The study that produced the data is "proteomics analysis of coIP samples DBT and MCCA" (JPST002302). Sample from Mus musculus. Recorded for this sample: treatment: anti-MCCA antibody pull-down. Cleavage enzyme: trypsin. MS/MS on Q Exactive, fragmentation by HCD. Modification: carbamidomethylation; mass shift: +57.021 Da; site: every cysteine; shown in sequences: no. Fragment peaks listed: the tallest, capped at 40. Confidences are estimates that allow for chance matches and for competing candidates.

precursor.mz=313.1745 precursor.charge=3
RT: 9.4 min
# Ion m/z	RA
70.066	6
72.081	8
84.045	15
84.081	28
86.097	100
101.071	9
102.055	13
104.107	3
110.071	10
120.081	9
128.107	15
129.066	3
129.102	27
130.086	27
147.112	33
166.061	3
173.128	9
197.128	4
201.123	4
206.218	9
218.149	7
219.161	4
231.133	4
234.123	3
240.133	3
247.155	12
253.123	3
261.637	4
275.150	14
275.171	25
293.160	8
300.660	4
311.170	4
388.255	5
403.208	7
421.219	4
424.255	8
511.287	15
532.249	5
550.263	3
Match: (+42.01)-LHQELGAK (0.90)
Molecular formula: C41H68N12O13
Matched intensity: 76%
Backbone bonds with an ion: 6 of 7
Source protein: Glycogen debranching enzyme (Agl, F8VPN4)
Taxon: Mus musculus
Order not shown by the fragments: L1-H2
Fragment annotation:
m/z 84.045: imm E-H2O
m/z 84.081: imm K-NH3
m/z 86.097: imm L/I
m/z 101.071: imm Q
m/z 102.055: imm E
m/z 110.071: imm H
m/z 128.107: a1
m/z 129.066: internal GA
m/z 129.102: y1-H2O
m/z 130.086: y1-NH3
m/z 147.112: y1
m/z 201.123: y2-NH3
m/z 218.149: y2
m/z 275.150: b2-H2O
m/z 275.171: y3
m/z 293.160: b2
m/z 388.255: y4
m/z 403.208: b3-H2O
m/z 421.219: b3
m/z 532.249: b4-H2O
m/z 550.263: b4